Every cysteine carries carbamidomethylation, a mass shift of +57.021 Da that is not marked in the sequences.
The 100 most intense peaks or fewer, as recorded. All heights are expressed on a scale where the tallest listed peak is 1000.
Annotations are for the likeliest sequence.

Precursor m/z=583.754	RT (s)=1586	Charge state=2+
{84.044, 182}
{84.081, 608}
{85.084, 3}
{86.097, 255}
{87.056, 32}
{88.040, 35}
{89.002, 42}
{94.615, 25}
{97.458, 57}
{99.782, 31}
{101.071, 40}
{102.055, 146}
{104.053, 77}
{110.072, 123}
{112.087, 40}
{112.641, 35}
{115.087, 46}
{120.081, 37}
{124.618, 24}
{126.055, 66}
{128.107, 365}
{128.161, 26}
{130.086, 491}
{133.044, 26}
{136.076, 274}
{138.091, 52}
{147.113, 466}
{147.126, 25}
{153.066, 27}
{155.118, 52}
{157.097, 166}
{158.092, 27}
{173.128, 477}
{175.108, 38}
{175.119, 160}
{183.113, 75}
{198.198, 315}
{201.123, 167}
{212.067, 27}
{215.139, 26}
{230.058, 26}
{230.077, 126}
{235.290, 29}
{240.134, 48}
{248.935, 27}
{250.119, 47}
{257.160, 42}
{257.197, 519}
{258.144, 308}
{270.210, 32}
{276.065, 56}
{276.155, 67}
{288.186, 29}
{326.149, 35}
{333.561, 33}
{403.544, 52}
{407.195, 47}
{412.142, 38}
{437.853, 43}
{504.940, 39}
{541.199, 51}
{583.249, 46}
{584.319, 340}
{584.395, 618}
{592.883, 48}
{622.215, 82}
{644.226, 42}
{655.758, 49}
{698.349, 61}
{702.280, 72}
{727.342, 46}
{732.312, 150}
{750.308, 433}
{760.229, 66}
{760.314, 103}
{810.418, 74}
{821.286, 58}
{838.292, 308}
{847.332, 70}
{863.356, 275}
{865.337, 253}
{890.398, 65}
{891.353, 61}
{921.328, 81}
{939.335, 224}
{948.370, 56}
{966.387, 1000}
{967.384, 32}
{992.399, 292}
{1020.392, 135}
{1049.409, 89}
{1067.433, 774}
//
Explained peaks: 147.113 y(1) +K; 276.155 y(2) +E; 407.195 y(3) +M; 865.337 y(7); 966.387 y(8) +T; 1067.433 y(9) +T; 201.123 b(2) +VT; 760.314 b(7); 891.353 b(8) +M; 1020.392 b(9) +E; 130.086 y(1)-17; 258.144 y(2)-18; 847.332 y(7)-18; 948.370 y(8)-18; 183.113 b(2)-18; 173.128 a(2); 732.312 a(7); 863.356 a(8); 992.399 a(9); 84.044 imm E-18; 84.081 imm K-17; 102.055 imm E; 104.053 imm M; 136.076 imm Y; 85.084 imm K-17 iso1; 967.384 y(8) iso1
Best candidate: VTTDSAYMEK + a sodium ion in place of a proton (+21.982 Da) (site open), 90%
Protein's organism: Schistosoma mansoni

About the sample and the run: This sample is of Schistosoma mansoni origin. Experimental condition: material: esophageal fragment; time: adult, 45 days after mouse infection. Digestion was done with trypsin.